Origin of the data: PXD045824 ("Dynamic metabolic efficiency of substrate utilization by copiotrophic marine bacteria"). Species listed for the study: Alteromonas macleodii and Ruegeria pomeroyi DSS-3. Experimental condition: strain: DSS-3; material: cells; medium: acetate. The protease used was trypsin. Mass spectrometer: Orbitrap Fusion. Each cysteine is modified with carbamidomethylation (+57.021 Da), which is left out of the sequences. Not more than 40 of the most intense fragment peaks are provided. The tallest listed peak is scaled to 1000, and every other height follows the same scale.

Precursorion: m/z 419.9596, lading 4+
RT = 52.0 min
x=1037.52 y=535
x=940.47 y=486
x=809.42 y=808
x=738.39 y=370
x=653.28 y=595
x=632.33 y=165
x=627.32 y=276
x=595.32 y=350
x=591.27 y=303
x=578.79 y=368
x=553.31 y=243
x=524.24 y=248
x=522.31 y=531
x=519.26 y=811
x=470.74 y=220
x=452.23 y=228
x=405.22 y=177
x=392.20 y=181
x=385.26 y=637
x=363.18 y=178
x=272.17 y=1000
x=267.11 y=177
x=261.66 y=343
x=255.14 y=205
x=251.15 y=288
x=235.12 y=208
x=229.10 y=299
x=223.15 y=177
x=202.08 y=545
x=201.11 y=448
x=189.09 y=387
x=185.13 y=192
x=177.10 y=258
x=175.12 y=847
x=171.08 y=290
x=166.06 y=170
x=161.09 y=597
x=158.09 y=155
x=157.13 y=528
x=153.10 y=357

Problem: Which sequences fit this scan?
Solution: STSNIHPMASEHLPR, 99%

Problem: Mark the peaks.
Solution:
158.09	y1-NH3
161.09	a2
171.08	b2-H2O
175.12	y1
189.09	b2
201.11	internal-PM-CO
202.08	internal-SN
223.15	internal-IH-CO
229.10	internal-PM
235.12	internal-HP
251.15	internal-IH
255.14	y2-NH3
261.66	y4 2+
267.11	internal-EH
272.17	y2
385.26	y3
392.20	y10 3+
405.22	y7 2+
452.23	internal-SNIH
470.74	y8 2+
519.26	y9 2+
522.31	y4
578.79	y10-H2O 2+
738.39	y6
809.42	y7
940.47	y8
1037.52	y9